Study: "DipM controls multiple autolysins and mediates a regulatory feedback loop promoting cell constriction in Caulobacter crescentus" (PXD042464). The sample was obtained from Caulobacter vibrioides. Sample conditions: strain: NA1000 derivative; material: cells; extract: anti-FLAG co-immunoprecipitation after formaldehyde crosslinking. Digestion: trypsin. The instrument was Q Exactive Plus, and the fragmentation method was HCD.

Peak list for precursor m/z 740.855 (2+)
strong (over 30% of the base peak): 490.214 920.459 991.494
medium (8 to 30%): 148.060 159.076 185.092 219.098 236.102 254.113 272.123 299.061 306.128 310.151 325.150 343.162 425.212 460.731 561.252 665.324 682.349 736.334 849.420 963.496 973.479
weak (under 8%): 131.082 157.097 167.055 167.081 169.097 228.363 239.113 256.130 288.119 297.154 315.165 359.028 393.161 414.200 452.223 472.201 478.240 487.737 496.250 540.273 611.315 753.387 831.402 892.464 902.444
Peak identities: y5 490.214, b11 991.494, b10 920.459, internal PSS-H2O 254.113, y1 148.060, y6 561.252, internal APSS 343.162, b3 310.151, internal PS 185.092, b9 849.420, b8 736.334, b9++ 425.212, internal PSS 272.123, y3 306.128, y2 219.098, b10++ 460.731, internal AS 159.076, b11-H2O 973.479, a11 963.496, y5-H2O 472.201, b5 478.240, internal PS-H2O 167.081, b2 239.113, b10-H2O 902.444, a10 892.464, internal PAS 256.130, internal PASGNL 540.273, internal AP 169.097, y3-H2O 288.119, y4 393.161, internal PS-CO 157.097, b11++ 496.250, b11-NH3++ 487.737, b9-H2O 831.402, b10-NH3++ 452.223, internal AS-CO 131.082
Best hit: THAPASGNLAAPSSAE
Confidence in the match: 0.99
Calculated mass: 1479.6954 Da
Matched intensity: 85%
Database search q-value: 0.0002
Protein match: Translation initiation factor IF-2 (infB, Q9AC25)
Position in protein: 51-66
Species: Caulobacter vibrioides
Order not fixed by the main ion series: T1-H2, P4-A5, S6-N8